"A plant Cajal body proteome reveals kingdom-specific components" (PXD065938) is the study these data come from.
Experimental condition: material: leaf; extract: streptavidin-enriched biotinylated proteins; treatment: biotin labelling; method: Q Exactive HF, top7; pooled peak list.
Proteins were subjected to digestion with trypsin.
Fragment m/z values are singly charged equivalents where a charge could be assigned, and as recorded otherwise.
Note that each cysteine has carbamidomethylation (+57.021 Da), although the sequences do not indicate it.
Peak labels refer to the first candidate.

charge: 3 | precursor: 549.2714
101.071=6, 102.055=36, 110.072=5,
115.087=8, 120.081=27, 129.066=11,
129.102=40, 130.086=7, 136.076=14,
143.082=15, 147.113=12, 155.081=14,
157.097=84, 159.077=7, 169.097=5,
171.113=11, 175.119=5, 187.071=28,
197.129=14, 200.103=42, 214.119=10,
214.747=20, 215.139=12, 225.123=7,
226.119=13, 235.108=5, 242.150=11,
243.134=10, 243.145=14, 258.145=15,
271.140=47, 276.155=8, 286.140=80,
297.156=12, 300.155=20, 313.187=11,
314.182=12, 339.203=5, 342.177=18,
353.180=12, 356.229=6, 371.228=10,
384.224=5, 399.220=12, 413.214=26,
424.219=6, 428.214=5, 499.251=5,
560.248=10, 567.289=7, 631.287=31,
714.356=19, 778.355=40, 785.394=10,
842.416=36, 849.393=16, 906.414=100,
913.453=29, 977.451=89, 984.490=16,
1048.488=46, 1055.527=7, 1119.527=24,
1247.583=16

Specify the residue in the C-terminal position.
The residue is lysine (K).

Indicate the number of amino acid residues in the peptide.
The peptide is 17 residues long.

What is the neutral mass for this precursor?
Subtract 1.00728 from the m/z and multiply the result by 3: 1644.792 Da.

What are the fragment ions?
147.11 y1, 276.16 y2, 413.21 y3, 560.25 y4, 631.29 y5, 778.36 y6, 849.39 y7, 906.41 y8, 977.45 y9, 1048.49 y10, 1119.53 y11, 1247.58 y13, 157.10 b2, 286.14 b3, 399.22 b4, 130.09 y1-NH3, 567.29 y5-CH4SO, 714.36 y6-CH4SO, 785.39 y7-CH4SO, 842.42 y8-CH4SO, 913.45 y9-CH4SO, 984.49 y10-CH4SO, 1055.53 y11-CH4SO, 129.10 a2, 258.15 a3, 371.23 a4, 101.07 internal GA-CO, 115.09 internal AA-CO, 129.07 internal GA, 143.08 internal AA, 159.08 internal GE-CO, 171.11 internal LG, 187.07 internal GE, 200.10 internal GAA, 214.12 internal AAA, 215.14 internal EL-CO, 225.12 internal EL-H2O, 242.15 internal LGA, 243.13 internal EL, 271.14 internal GAAA, 300.16 internal GEL, 313.19 internal LGAA, 102.06 imm. E, 110.07 imm. H, 120.08 imm. F

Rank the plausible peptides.
1. VGELGAAAAGAFAM[Oxidation]HEK [very high]